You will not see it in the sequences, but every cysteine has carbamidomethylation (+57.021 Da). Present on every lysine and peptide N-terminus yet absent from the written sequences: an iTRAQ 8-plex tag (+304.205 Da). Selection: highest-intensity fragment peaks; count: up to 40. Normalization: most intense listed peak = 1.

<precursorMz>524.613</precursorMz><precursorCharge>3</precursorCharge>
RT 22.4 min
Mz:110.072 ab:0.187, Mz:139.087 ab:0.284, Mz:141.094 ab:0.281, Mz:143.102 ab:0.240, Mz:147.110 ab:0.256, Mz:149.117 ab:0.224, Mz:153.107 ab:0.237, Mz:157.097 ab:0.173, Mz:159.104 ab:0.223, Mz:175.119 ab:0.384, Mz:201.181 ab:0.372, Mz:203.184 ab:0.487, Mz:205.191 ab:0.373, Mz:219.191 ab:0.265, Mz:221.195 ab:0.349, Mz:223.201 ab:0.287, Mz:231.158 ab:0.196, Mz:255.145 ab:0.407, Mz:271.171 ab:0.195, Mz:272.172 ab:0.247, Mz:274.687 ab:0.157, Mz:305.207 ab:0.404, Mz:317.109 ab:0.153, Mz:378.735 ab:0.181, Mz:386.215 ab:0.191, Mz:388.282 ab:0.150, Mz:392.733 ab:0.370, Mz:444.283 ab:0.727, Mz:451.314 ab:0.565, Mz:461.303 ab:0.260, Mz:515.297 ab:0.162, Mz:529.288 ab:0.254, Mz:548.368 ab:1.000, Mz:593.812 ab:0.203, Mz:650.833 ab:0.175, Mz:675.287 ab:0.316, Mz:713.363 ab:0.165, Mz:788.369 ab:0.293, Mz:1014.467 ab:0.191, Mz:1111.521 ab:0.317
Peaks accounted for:
y1: 175.119
y2: 272.172
y3: 386.215
y5: 675.287
y6: 788.369
y8: 1014.467
y9: 1111.521
b1^2: 231.158
b4^2: 392.733
b6^2: 529.288
b7^2: 593.812
b8^2: 650.833
y2-NH3: 255.145
b2-NH3^2: 271.171
Possible identities:
- RPPEICENPR (99%)
Modified residues: only the fixed ones
Elemental formula: C59[13C]7H110N21[15N]O20S
Calculated mass: 1570.8193 Da
Explained intensity: 31%
Bonds covered: 8 of 9
Residues whose order the peaks leave open: P3-E4

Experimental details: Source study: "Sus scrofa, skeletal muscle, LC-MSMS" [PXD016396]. The sample comes from Sus scrofa domesticus. Sample details: run type: fraction series; strain: Duroc x Landrace x Large White crossbred; material: longissimus dorsi skeletal muscle; multiplexed diets: control (1.31% lysine), lysine deficiency (0.83% lysine), lysine rescue, pooled reference; fraction: 10. For digestion, trypsin was used. Data were collected with HCD fragmentation on Orbitrap Fusion.